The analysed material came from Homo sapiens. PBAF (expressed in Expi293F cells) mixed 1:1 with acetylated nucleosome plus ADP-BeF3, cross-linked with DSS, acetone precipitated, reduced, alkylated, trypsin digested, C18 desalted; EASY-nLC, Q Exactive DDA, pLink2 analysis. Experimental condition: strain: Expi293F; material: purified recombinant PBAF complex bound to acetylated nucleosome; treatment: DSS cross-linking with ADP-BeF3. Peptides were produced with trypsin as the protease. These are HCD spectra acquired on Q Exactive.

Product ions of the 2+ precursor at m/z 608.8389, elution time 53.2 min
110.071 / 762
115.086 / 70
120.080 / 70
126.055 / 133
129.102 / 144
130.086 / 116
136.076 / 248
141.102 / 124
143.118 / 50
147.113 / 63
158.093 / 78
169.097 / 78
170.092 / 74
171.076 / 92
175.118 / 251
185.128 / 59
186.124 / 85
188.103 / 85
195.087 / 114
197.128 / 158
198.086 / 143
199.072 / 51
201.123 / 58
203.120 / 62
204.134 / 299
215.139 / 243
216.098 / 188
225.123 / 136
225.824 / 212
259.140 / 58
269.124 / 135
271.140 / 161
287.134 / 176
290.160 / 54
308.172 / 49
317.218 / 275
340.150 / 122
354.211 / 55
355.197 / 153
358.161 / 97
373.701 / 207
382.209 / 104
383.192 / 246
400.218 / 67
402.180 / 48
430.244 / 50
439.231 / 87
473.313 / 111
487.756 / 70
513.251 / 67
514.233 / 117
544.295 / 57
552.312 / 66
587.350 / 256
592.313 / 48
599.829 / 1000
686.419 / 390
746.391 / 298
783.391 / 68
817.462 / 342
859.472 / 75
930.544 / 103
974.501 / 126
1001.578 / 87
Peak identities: no ion series assigned
Call: unidentified
Observed mass: 1215.663 Da